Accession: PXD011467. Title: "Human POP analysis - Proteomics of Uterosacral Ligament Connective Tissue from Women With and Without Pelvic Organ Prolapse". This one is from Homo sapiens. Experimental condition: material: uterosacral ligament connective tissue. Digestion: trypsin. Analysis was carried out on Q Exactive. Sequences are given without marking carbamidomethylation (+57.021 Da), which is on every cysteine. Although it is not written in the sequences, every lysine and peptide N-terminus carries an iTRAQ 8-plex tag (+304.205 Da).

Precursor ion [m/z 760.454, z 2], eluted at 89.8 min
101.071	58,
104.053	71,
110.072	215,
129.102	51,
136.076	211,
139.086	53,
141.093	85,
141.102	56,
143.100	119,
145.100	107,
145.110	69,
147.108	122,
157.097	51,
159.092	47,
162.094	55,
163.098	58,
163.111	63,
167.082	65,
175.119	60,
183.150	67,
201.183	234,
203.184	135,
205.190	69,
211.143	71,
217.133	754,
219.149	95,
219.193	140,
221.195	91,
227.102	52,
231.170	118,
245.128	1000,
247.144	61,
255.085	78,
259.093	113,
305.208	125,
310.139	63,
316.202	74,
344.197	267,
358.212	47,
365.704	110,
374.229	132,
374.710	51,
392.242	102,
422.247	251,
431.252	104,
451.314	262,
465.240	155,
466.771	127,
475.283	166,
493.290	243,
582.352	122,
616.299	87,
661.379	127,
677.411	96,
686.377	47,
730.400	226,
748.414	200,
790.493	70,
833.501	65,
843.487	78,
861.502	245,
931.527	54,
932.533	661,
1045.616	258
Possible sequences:
  STPASLALPFVL 0.99
Mods: only the fixed ones
Explained intensity: 30%
Cleavages seen: 8 of 11
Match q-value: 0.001
From protein: Band 3 anion transport protein (SLC4A1, P02730)
Location: 852-863
Protein's organism: Homo sapiens
Observed mass: 1518.893 Da
Termini: one end was not made by the enzyme
Order taken from the database: P3-A4, P9-F10, V11-L12
Assignments: 231.170 = y2 | 344.197 = int. PFV | 358.212 = int. LPF | 392.242 = b1 | 475.283 = y4 | 493.290 = b2 | 661.379 = b4 | 730.400 = b5-H2O | 748.414 = b5 | 833.501 = a6 | 843.487 = b6-H2O | 861.502 = b6 | 932.533 = b7 | 1045.616 = b8